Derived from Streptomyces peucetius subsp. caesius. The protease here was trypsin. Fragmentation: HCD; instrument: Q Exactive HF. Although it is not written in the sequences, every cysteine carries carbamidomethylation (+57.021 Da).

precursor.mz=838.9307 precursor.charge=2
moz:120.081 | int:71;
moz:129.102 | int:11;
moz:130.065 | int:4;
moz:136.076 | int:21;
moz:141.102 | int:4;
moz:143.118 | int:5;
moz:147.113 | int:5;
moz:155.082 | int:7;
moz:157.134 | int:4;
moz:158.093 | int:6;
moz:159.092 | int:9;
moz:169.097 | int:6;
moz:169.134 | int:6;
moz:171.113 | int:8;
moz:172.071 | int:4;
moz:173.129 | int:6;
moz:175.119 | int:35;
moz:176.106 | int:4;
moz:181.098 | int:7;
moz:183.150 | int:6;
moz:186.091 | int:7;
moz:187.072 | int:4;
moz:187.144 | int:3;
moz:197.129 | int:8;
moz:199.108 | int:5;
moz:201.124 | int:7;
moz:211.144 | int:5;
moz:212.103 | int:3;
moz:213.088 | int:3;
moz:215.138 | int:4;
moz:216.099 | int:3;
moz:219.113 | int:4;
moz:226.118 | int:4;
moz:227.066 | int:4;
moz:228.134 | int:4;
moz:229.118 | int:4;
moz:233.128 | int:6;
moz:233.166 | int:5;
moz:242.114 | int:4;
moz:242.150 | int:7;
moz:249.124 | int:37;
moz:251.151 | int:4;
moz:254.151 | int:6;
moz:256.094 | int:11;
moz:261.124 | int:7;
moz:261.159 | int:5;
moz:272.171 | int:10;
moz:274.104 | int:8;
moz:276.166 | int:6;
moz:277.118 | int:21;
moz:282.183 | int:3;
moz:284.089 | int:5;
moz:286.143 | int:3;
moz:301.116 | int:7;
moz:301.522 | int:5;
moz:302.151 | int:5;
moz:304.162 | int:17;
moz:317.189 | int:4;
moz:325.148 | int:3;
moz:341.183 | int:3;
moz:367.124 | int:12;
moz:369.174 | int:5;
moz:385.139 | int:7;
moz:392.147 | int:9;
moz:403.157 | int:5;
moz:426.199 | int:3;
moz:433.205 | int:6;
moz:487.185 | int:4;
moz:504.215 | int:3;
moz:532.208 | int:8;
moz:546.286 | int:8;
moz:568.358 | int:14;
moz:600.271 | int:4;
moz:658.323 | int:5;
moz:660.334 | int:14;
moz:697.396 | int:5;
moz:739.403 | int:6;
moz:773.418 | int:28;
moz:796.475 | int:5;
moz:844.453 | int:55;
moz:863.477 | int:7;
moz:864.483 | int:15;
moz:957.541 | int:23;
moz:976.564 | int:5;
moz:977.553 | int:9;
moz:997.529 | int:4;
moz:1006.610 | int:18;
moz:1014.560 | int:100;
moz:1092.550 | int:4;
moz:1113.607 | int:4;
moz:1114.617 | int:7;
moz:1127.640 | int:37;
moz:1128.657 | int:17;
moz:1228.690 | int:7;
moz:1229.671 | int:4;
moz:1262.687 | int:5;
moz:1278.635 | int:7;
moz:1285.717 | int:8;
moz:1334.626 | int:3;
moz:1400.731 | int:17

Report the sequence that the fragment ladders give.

The precursor ion (m/z 838.9307, charge 2+) has a neutral mass of 1675.847 Da.

Start at 19.018 (water plus a proton) and follow the y series from the C-terminus:
y1 175.119: +156.101 = R
y2 304.162: +129.043 = E
y3 433.205: +129.043 = E
y4 546.286: +113.081 = L/I
y5 660.334: +114.048 = N
y6 773.418: +113.084 = L/I
y7 844.453: +71.035 = A
y8 957.541: +113.088 = L/I
y9 1014.560: +57.019 = G
y10 1127.640: +113.080 = L/I
y11 1228.690: +101.050 = T
y12 1285.717: +57.027 = G
y13 1400.731: +115.014 = D
Subtract the last y ion from the whole peptide (MH+): 276.12 = a gap that could be E + F

b ions: N-terminus first, starting mass one proton (1.007):
b2 277.118: +276.111 = a gap that could be E + F
b3 392.147: +115.029 = D

These steps get as far as <gap 276.111>DGTLGLALNLEER, leaving the gaps open. Any L could be I.

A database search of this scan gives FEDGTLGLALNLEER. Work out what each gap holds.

FE accounts for the 276.111 gap (calc. 276.111).
The whole peptide comes to 1675.842 Da, against 1675.847 measured.

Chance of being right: 99%
Fragment matches: 1014.560: y9+; 120.081: imm F; 844.453: y7+; 1127.640: y10+; 249.124: a2+; 175.119: y1+; 773.418: y6+; 957.541: y8+; 277.118: b2+; 1400.731: y13+; 304.162: y2+; 660.334: y5+; 256.094: int DGT-H2O; 392.147: b3+; 171.113: int LG; 197.129: int TL-H2O; 532.208: b5-H2O+; 1285.717: y12+; 546.286: y4+; 274.104: int DGT; 1228.690: y11+; 242.150: int GLA; 158.093: y1-NH3+; 433.205: y3+; 143.118: int LG-CO; 997.529: y9-NH3+; 228.134: int LN; 215.138: int TL; 187.144: int TL-CO